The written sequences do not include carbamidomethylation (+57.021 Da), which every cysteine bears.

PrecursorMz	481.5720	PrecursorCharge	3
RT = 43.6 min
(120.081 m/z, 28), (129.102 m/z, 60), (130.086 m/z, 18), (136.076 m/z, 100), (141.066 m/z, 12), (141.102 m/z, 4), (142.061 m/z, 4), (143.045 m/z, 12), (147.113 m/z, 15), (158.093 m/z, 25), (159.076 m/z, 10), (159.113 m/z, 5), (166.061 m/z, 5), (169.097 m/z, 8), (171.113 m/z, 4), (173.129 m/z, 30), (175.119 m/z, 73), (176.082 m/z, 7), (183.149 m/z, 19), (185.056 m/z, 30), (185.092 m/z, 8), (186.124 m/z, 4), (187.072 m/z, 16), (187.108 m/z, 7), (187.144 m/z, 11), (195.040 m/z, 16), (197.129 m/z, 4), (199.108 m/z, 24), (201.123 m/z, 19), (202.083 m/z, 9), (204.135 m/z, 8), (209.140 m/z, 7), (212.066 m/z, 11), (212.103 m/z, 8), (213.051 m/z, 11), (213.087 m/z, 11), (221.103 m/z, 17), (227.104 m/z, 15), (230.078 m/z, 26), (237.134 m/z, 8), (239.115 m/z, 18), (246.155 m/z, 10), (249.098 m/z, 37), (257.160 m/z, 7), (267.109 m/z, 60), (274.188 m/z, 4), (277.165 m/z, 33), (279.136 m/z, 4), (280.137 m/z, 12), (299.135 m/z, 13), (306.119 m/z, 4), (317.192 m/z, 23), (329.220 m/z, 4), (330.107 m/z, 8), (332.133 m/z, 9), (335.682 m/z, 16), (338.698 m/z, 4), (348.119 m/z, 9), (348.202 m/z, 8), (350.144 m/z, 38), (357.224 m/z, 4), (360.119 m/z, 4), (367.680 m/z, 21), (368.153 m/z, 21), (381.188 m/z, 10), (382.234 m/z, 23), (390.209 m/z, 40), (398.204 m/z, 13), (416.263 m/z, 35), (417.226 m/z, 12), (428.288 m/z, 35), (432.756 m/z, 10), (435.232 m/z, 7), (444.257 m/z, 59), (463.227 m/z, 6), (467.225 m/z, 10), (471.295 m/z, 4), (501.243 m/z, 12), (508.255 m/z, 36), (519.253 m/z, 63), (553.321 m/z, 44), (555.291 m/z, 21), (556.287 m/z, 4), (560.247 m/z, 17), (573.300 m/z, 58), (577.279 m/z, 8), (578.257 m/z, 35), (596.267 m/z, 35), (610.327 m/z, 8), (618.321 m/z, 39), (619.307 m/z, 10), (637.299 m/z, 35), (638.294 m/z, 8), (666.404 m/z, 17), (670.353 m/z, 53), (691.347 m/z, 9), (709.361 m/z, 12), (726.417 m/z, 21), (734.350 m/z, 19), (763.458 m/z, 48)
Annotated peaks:
Imm-Y 136.076
y1-NH3 158.093
y1 175.119
a2 202.083
b2-H2O 212.066
b2-NH3 213.051
b2 230.078
y2 246.155
y5(2+) 277.165
y3 317.192
int PLH 348.202
y7(2+) 382.234
y4 416.263
y8(2+) 432.756
y5 553.321
y6 666.404
y7 763.458
Putative peptide: DNYGETPLHVAAR
P(correct): 0.99
Modifications: none; Molecular formula: C62H95N19O21; Precursor error: -0.6 ppm; Matched intensity: 26%; Bonds covered: 9 of 12; Measured neutral mass: 1441.694 Da; Order not shown by the fragments: D1-N2, Y3-E5

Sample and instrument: Sample organism: Treponema denticola ATCC 35405. Sample details: strain: ATCC 35405. Digested with trypsin. The mass spectrometer used was Q Exactive, with HCD as the fragmentation method.